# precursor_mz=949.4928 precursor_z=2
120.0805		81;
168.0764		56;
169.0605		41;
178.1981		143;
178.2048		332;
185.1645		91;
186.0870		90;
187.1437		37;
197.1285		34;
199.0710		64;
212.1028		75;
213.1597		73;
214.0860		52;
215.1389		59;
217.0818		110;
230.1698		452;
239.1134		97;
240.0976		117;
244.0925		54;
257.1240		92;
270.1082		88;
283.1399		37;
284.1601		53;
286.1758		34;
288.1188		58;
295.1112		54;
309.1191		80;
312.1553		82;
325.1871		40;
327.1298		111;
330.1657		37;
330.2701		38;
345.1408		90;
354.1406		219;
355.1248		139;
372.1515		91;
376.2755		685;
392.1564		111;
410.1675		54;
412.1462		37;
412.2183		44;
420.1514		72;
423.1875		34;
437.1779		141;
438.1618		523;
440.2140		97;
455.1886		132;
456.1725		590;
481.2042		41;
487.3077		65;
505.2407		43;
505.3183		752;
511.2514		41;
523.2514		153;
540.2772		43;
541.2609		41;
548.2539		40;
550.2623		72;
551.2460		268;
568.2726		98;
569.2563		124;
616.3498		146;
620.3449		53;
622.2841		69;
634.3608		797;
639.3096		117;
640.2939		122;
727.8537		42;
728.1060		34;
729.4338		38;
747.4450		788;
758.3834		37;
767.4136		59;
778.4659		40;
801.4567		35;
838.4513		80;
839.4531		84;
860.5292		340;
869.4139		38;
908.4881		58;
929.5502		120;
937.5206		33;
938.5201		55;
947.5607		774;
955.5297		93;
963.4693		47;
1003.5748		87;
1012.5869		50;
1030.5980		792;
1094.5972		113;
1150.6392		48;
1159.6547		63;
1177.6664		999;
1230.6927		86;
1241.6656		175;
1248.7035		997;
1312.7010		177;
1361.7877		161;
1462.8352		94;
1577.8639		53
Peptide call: QGADTLAFM[Oxidation]SLLEEK[TMT6plex] [almost certain, 99%]
Modifications: oxidation on M9 and a TMT 6/10/11-plex tag on K15
Calculated monoisotopic mass: 1896.9706 Da
Intensity explained: 73%
Bonds covered: 12 of 14
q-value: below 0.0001
Protein match: Metaxin-1 (Mtx1, P47802)
Position in protein: 89-103
Taxon: Mus musculus
Measured neutral mass: 1896.971 Da
Fragment assignments: 120.0805 (immonium F) | 168.0764 (b2-H2O) | 169.0605 (b2-NH3) | 186.0870 (b2) | 187.1437 (int(TL-CO)) | 197.1285 (int(TL-H2O)) | 199.0710 (int(DT-H2O)) | 215.1389 (int(TL)) | 217.0818 (int(DT)) | 230.1698 (cleaved tag) | 239.1134 (b3-H2O) | 240.0976 (b3-NH3) | 244.0925 (int(GAD)) | 257.1240 (b3) | 270.1082 (int(ADT-H2O)) | 286.1758 (int(TLA)) | 288.1188 (int(ADT)) | 295.1112 (int(FM[Oxidation])) | 312.1553 (int(DTL-H2O)) | 330.1657 (int(DTL)) | 345.1408 (int(GADT)) | 354.1406 (b4-H2O) | 355.1248 (b4-NH3) | 372.1515 (b4) | 376.2755 (y1) | 455.1886 (b5-H2O) | 456.1725 (b5-NH3) | 487.3077 (y2-H2O) | 505.3183 (y2) | 568.2726 (b6-H2O) | 569.2563 (b6-NH3) | 616.3498 (y3-H2O) | 634.3608 (y3) | 639.3096 (b7-H2O) | 640.2939 (b7-NH3) | 729.4338 (y4-H2O) | 747.4450 (y4) | 860.5292 (y5) | 929.5502 (y6-H2O) | 947.5607 (y6) | 1030.5980 (y7-CH4SO) | 1094.5972 (y7) | 1177.6664 (y8-CH4SO) | 1241.6656 (y8) | 1248.7035 (y9-CH4SO) | 1312.7010 (y9) | 1361.7877 (y10-CH4SO) | 1462.8352 (y11-CH4SO) | 1577.8639 (y12-CH4SO)

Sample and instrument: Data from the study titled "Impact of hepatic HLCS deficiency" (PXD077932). Sample source (organism): Mus musculus. The sample: run type: fraction series; material: liver; genotype: Hlcs floxed; time: 24 h fasted; tmt mix: eGFP-injected control and iCre-injected Hlcs liver knockout; fraction: 16. enzyme=trypsin. Instrument: Orbitrap Fusion Lumos (fragmentation by HCD).